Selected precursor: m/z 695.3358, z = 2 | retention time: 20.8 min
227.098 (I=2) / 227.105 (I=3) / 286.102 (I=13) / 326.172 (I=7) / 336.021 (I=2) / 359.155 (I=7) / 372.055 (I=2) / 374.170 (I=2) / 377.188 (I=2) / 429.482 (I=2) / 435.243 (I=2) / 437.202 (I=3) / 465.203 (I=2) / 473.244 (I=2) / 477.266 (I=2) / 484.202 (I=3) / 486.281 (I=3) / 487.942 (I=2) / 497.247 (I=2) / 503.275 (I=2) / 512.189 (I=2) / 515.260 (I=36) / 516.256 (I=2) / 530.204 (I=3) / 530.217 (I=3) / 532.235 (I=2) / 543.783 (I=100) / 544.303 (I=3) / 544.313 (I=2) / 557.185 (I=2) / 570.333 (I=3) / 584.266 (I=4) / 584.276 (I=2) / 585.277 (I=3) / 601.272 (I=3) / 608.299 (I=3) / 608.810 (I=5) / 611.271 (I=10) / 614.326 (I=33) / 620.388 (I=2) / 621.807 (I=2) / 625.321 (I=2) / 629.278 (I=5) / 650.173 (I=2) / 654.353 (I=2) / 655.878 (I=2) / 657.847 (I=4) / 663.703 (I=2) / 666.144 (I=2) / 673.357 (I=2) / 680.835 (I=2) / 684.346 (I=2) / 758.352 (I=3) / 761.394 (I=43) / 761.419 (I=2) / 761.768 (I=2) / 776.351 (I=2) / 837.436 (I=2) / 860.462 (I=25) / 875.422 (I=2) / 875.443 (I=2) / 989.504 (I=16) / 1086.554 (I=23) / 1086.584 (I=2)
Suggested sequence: SSEPEVFVRPQD (prob. 0.99)
Mods: none
Molecular formula: C60H92N16O22
Bonds covered: 8 of 11
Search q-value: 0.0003
Measured neutral mass: 1388.657 Da
Peak assignments:
- y3+, 359.16
- y4+, 515.26
- y5+, 614.33
- y6+, 761.39
- y7+, 860.46
- y8+, 989.50
- y9+, 1086.55
- y9++, 543.78
- y10++, 608.30
- b5+, 530.20
- b6+, 629.28
- b7+, 776.35
- b8+, 875.42
- b9++, 516.26
- y4-H2O+, 497.25
- b3-H2O+, 286.10
- b6-H2O+, 611.27
- int. EP, 227.11
- int. PEV, 326.17

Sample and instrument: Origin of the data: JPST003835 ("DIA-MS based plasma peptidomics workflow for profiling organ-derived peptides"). The sample was sourced from Mus musculus. Sample conditions: material: muscle; extract: endogenous peptide extract. Proteolytic digestion was not part of the sample preparation. The measurements were made on timsTOF HT.